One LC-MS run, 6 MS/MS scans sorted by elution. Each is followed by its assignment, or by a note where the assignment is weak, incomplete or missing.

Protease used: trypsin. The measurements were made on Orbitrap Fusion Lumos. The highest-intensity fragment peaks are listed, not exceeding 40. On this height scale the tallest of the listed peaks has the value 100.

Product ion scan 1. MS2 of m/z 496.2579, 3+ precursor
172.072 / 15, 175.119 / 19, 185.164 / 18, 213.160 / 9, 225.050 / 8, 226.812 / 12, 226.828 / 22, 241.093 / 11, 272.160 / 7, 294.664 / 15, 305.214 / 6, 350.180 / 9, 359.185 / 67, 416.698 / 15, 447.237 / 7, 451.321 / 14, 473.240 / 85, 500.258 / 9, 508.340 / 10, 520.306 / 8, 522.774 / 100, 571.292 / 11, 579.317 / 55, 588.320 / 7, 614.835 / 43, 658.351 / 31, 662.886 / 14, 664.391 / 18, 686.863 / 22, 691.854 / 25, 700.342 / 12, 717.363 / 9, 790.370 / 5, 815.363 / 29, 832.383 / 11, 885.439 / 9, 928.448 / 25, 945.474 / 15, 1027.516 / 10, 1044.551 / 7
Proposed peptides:
- NGSALVIDEAGRER (99%)
Error: -1.1 ppm | Order taken from the database: A10-E13
Fragment annotation:
175.119 → y(1)
588.320 → y(5)
294.664 → y(5)++
717.363 → y(6)
359.185 → y(6)++
832.383 → y(7)
416.698 → y(7)++
945.474 → y(8)
473.240 → y(8)++
1044.551 → y(9)
522.774 → y(9)++
579.317 → y(10)++
614.835 → y(11)++
658.351 → y(12)++
686.863 → y(13)++
172.072 → b(2)
500.258 → y(4)-NH3
571.292 → y(5)-NH3
700.342 → y(6)-NH3
350.180 → y(6)-H2O++
815.363 → y(7)-NH3
928.448 → y(8)-NH3
241.093 → b(3)-H2O
185.164 → int. LV-CO
213.160 → int. LV
272.160 → int. SAL

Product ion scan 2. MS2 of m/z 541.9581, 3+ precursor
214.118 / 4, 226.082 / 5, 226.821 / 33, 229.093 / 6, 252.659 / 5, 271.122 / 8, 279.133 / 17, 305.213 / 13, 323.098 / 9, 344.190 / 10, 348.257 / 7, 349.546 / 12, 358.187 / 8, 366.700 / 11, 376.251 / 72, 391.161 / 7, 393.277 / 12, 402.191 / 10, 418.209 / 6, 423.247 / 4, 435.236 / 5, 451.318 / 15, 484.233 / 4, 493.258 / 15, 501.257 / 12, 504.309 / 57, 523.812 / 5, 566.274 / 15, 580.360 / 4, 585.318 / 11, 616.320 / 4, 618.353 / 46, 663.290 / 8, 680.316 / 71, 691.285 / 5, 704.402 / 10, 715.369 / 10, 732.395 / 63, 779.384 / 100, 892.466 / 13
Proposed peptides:
- [+304.2071]-AQNNIVNMRPY (99%)
Error: +0.1 ppm | Order taken from the database: P10-Y11
Fragment annotation:
279.133 → y(2)
435.236 → y(3)
566.274 → y(4)
680.316 → y(5)
779.384 → y(6)
892.466 → y(7)
376.251 → b(1)
504.309 → b(2)
618.353 → b(3)
732.395 → b(4)
418.209 → y(3)-NH3
663.290 → y(5)-NH3
715.369 → b(4)-NH3
348.257 → a(1)
704.402 → a(4)
214.118 → int. VN
229.093 → int. NN
402.191 → int. NMR
501.257 → int. VNMR
305.213 → cleaved tag

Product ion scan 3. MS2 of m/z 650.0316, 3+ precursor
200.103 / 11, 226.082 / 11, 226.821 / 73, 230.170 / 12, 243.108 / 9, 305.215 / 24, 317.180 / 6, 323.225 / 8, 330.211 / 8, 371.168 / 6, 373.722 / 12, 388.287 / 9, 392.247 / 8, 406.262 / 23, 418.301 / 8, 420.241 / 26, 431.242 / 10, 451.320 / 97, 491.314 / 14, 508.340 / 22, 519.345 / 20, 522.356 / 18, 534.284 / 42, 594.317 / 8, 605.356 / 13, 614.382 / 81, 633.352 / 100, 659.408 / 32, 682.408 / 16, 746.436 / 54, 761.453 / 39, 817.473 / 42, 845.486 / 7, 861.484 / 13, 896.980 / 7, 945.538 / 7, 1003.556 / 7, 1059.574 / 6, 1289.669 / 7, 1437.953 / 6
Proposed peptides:
- [+304.2071]-N[+0.9840]NVIAQNQFYK[+304.2071] (95%)
Error: +1.0 ppm | Order taken from the database: none
Fragment annotation:
451.320 → y(1)
614.382 → y(2)
761.453 → y(3)
1003.556 → y(5)
420.241 → b(1)
534.284 → b(2)
633.352 → b(3)
746.436 → b(4)
817.473 → b(5)
945.538 → b(6)
1059.574 → b(7)
392.247 → a(1)
605.356 → a(3)
200.103 → int. AQ
243.108 → int. QN
371.168 → int. QNQ
305.215 → cleaved tag

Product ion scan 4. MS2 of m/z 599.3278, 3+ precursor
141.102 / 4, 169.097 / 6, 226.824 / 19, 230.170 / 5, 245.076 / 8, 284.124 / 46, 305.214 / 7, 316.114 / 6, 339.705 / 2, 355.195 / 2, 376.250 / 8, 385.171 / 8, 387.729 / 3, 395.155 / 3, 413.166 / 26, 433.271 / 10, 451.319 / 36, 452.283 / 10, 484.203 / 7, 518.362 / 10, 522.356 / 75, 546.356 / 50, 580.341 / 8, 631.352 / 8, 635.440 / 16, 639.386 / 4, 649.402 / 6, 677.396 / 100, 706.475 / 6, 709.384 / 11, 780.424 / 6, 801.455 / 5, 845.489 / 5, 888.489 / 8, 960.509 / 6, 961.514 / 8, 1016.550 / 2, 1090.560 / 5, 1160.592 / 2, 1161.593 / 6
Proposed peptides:
- [+304.2071]-FQQ[+0.9840]AQSGLSQALGR (75%)
Fragment annotation:
631.352 → y(6)
801.455 → y(8)
888.489 → y(9)
1016.550 → y(10)
452.283 → b(1)
580.341 → b(2)
709.384 → b(3)
780.424 → b(4)
305.214 → cleaved tag

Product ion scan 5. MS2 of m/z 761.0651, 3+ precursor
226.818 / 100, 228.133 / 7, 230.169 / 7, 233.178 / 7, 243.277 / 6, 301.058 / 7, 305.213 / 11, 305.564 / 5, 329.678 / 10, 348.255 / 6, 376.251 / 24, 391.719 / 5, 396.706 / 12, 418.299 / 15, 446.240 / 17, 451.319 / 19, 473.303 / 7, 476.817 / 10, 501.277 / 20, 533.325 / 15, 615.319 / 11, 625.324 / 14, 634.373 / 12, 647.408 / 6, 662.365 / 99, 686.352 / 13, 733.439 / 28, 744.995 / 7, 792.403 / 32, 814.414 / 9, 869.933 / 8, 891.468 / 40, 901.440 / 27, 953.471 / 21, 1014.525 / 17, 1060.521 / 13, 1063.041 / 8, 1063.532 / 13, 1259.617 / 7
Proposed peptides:
- [+304.2071]-AASEEVINM[+15.9949]LSQANPQTR picked at isotope +2 (90%)
Order taken from the database: A2-E5, I7-M9, P15-R18
Fragment annotation:
501.277 → y(4)
615.319 → y(5)
686.352 → y(6)
814.414 → y(7)
901.440 → y(8)
1014.525 → y(9)
376.251 → b(1)
792.403 → b(5)
891.468 → b(6)
348.255 → a(1)
305.213 → cleaved tag

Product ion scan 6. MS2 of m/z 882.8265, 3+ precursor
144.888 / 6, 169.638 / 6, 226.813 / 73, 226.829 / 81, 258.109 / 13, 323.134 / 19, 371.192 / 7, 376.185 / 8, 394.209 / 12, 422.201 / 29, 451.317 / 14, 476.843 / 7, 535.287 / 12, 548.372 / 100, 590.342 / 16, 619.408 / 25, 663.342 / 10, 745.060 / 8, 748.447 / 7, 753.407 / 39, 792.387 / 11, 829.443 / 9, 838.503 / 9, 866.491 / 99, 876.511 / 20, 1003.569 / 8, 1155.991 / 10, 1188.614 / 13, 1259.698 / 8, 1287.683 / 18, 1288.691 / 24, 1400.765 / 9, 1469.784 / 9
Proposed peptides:
- [+304.2071]-DGIYLPE[-18.0106]GGVIQEIGAEAPK[+304.2071] (85%)
Error: +0.6 ppm | Order taken from the database: D1-I3, P6-G9, Q12-I14, G15-A16
Fragment annotation:
451.317 → y(1)
548.372 → y(2)
619.408 → y(3)
748.447 → y(4)
876.511 → y(6)
590.342 → b(3)
753.407 → b(4)
866.491 → b(5)
1188.614 → b(9)
1287.683 → b(10)
1400.765 → b(11)
258.109 → int. QE
323.134 → int. PE[-18.0106]GG
371.192 → int. IQE
422.201 → int. PE[-18.0106]GGV
535.287 → int. PE[-18.0106]GGVI
1288.691 → b(10) M+1